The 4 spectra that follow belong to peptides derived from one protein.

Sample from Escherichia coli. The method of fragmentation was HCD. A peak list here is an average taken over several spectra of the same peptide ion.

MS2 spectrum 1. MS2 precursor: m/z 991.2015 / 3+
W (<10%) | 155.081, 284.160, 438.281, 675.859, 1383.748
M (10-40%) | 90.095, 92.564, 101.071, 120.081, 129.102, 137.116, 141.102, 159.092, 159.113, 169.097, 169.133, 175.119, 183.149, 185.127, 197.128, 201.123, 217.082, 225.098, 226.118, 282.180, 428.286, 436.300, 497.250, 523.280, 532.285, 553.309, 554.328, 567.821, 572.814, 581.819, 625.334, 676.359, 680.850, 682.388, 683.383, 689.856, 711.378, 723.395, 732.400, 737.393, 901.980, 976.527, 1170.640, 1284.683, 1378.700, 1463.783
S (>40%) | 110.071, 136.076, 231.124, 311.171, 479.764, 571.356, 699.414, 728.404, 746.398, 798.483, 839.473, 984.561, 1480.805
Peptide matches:
1. APLRDSAKHSVSELPVNWWVQPSVIR (confident, 99%)
Explained peaks: Q immonium at 101.071, H immonium at 110.071, a2 at 141.102, W immonium at 159.092, b2 at 169.097, internal-PV-CO at 169.133, y1 at 175.119, internal-PV at 197.128, internal-SE at 217.082, internal-HS at 225.098, internal-QP at 226.118, b3 at 282.180, internal-PSV at 284.160, internal-PVN at 311.171, b4 at 438.281, b9-H2O++ at 479.764, internal-PVNW at 497.250, b10-H2O++ at 523.280, b10++ at 532.285, b5 at 553.309, y5-NH3 at 554.328, y5 at 571.356, b11-H2O++ at 572.814, b11++ at 581.819, b12++ at 625.334, b13-H2O++ at 680.850, y6-NH3 at 682.388, a7 at 683.383, b13++ at 689.856, y6 at 699.414, b7 at 711.378, b14-H2O++ at 737.393, b14++ at 746.398, y7 at 798.483, b8 at 839.473, b9 at 976.527, y8 at 984.561, y9 at 1170.640, y10 at 1284.683, b13 at 1378.700, y11 at 1383.748, y12-NH3 at 1463.783, y12 at 1480.805

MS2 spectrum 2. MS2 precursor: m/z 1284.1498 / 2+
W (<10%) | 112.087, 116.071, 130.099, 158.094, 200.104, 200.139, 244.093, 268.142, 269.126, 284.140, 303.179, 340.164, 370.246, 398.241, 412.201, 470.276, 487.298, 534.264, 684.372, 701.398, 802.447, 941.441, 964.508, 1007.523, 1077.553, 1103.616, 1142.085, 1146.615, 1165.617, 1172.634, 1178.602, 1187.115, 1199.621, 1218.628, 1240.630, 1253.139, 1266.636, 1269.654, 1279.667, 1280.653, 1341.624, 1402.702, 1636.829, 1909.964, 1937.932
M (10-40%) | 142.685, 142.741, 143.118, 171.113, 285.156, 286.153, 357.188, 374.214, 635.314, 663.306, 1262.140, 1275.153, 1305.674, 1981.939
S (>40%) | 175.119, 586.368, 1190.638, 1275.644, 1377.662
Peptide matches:
1. AVNLNEGTLTLNDSTVTTDVIAQR, carrying a sodium ion in place of a proton (+21.982 Da) at an undetermined site (confident, 99%)
Explained peaks: R-NH3 immonium at 112.087, a2 at 143.118, y1-NH3 at 158.094, b2 at 171.113, y1 at 175.119, internal-AQ at 200.104, b3 at 285.156, y2-NH3 at 286.153, y2 at 303.179, y3-NH3 at 357.188, a4 at 370.246, y3 at 374.214, b4 at 398.241, y4-NH3 at 470.276, y4 at 487.298, y5 at 586.368, a6 at 635.314, b6 at 663.306, y6-NH3 at 684.372, y6 at 701.398, y7 at 802.447, y10 at 1103.616, y21++ at 1142.085, y11-H2O at 1172.634, y11 at 1190.638, p-H2O++ at 1275.153, p-NH3++ at 1275.644, y12 at 1305.674, b13 at 1377.662, y13-NH3 at 1402.702, b19 at 1981.939

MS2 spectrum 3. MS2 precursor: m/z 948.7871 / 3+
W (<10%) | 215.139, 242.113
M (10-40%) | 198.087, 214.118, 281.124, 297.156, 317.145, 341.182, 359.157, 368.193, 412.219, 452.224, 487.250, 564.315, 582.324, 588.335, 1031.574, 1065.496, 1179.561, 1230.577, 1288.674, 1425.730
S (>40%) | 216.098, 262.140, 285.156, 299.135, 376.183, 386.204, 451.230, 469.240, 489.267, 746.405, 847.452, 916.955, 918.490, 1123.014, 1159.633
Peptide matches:
1. AVNTTLN[+0.9840]GGEQWM[+15.9949]HEGAIATGTVINDK (fairly confident, 95%)
Explained peaks: internal-NT-H2O at 198.087, internal-VN at 214.118, internal-TL at 215.139, internal-NT at 216.098, y2 at 262.140, b3 at 285.156, internal-NTT-H2O at 299.135, internal-NTT at 317.145, y3-NH3 at 359.157, b4-H2O at 368.193, y3 at 376.183, b4 at 386.204, b5-H2O at 469.240, b5 at 487.250, y4 at 489.267, b6-H2O at 582.324, y5 at 588.335, y7 at 746.405, y8 at 847.452, y9 at 918.490, y10 at 1031.574, y20++ at 1065.496, y21++ at 1123.014, y12 at 1159.633, y22++ at 1179.561, y13 at 1288.674, y14 at 1425.730

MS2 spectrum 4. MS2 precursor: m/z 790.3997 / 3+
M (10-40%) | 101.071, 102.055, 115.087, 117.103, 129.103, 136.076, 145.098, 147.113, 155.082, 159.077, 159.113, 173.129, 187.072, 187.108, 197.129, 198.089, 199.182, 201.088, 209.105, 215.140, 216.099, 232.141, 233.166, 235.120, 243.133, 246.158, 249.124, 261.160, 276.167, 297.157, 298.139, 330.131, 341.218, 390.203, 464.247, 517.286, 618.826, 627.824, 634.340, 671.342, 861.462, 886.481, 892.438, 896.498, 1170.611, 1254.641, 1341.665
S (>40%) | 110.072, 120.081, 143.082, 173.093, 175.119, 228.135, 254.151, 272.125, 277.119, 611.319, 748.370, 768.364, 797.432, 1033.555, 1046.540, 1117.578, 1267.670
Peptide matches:
1. ATVQSVVDDLSHAGQIHFTSTR (confident, 99%)
Explained peaks: Q immonium at 101.071, H immonium at 110.072, F immonium at 120.081, a2 at 145.098, b2-H2O at 155.082, internal-SV-CO at 159.113, b2 at 173.093, y1 at 175.119, internal-SV at 187.108, internal-QS-H2O at 198.089, internal-HA at 209.105, internal-QS at 216.099, internal-VQ at 228.135, internal-FT at 249.124, b3-H2O at 254.151, y2 at 276.167, y5-H2O++ at 297.157, internal-VDD at 330.131, y4 at 464.247, y5 at 611.319, y11-H2O++ at 618.826, y11++ at 627.824, y12++ at 671.342, y6 at 748.370, y7 at 861.462, y16++ at 892.438, y9 at 1046.540, y10 at 1117.578, y11 at 1254.641, y12 at 1341.665

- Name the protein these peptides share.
  Antigen 43 (flu, P39180).

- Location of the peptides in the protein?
  AVNTTLNGGEQWMHEGAIATGTVINDK (146-172), AVNLNEGTLTLNDSTVTTDVIAQR (511-534), ATVQSVVDDLSHAGQIHFTSTR (569-590), APLRDSAKHSVSELPVNWWVQPSVIR (940-965).

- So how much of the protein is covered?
  10% (99 of 1039 residues).